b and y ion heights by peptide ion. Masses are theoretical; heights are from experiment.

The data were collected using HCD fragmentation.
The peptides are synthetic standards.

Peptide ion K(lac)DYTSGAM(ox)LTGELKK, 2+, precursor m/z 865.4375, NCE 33
- 147.1128   327 (y1)
- 275.2078   204 (y2)
- 316.1503   999 (b2)
- 388.2918   138 (y3)
- 479.2137   740 (b3)
- 574.3559   236 (y5)
- 575.8105   136 (y11(2+))
- 580.2613   147 (b4)
- 675.4036   183 (y6)
- 707.8660   112 (y13(2+))
- 788.4876   192 (y7)
- 1006.5601   104 (y9)
- 1063.5817   317 (y10)
- 1150.6136   561 (y11)
- 1251.6613   319 (y12)
- 1414.7246   247 (y13)
- 1529.7516   155 (y14)

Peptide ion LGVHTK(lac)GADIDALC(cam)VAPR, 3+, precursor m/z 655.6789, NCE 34
- 171.1128   166 (b2)
- 175.1190   999 (y1)
- 272.1717   167 (y2)
- 343.2088   167 (y3)
- 442.2773   193 (y4)
- 476.2484   241 (b9(2+))
- 590.3038   226 (b11(2+))
- 951.4894   340 (b9)

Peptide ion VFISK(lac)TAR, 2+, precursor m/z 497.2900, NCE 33
- 175.1190   365 (y1)
- 246.1561   15 (y2)
- 247.1441   310 (b2)
- 347.2037   93 (y3)
- 374.2216   22 (y6(2+))
- 547.3198   90 (y4)
- 634.3519   780 (y5)
- 747.4359   999 (y6)
- 748.4240   318 (b6)
- 894.5043   261 (y7)